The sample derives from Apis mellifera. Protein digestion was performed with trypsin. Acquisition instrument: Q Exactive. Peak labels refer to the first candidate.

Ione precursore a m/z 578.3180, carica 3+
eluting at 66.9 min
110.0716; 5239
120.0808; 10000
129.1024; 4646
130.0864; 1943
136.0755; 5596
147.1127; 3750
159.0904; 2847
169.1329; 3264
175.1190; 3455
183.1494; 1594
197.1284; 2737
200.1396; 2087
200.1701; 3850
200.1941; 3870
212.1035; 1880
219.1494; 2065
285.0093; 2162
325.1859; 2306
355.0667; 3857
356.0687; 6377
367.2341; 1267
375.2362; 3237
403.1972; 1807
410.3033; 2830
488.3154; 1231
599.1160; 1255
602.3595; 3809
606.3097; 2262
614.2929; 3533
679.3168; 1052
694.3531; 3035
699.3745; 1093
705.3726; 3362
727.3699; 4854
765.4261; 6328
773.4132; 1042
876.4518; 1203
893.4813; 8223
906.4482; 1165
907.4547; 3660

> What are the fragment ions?
| m/z | ion |
|---|---|
| 175.1190 | y1 |
| 375.2362 | y3 |
| 488.3154 | y4 |
| 602.3595 | y5 |
| 765.4261 | y6 |
| 893.4813 | y7 |
| 403.1972 | b3 |
| 614.2929 | b5 |
| 727.3699 | b6 |
| 876.4518 | y7-NH3 |
| 325.1859 | int. PNI |
| 136.0755 | Imm-Y |

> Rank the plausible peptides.
#1 (pyro)-QKYPNIIQYNIISR (confidence 0.99)